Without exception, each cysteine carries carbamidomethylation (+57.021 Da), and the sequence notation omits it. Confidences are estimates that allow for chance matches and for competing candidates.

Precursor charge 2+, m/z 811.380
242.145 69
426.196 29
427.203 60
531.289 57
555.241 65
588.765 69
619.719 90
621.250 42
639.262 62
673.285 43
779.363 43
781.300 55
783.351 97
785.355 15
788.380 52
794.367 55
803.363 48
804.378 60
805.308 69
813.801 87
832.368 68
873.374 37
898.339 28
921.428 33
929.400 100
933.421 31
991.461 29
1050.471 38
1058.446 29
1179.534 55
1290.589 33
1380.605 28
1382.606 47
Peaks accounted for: 426.20: b4-17 | 531.29: y4 | 555.24: b5-17 | 921.43: y7 | 1050.47: y8 | 1179.53: y9 | 1380.61: y11
Best hit: QLSNEEFNENIER - 90%
Modifications: none; Formula: C67H104N20O27; Calculated monoisotopic mass: 1620.7380 Da; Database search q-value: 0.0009; Protein: KAP P-loop domain protein (Fjoh_3630, A5FDT3); Position in protein: 388-400; Precursor neutral mass: 1620.745 Da; Residues the ladder does not order: Q1-L2, S3-N4, F7-E9, N10-R13

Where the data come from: Species sampled: Flavobacterium johnsoniae. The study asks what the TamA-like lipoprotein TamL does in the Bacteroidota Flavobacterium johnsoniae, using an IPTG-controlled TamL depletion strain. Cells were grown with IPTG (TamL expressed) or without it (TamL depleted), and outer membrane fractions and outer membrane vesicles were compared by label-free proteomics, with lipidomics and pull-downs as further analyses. Experimental condition: medium: CYE medium. Protein digestion was performed with trypsin. The mass spectrometer was timsTOF Pro.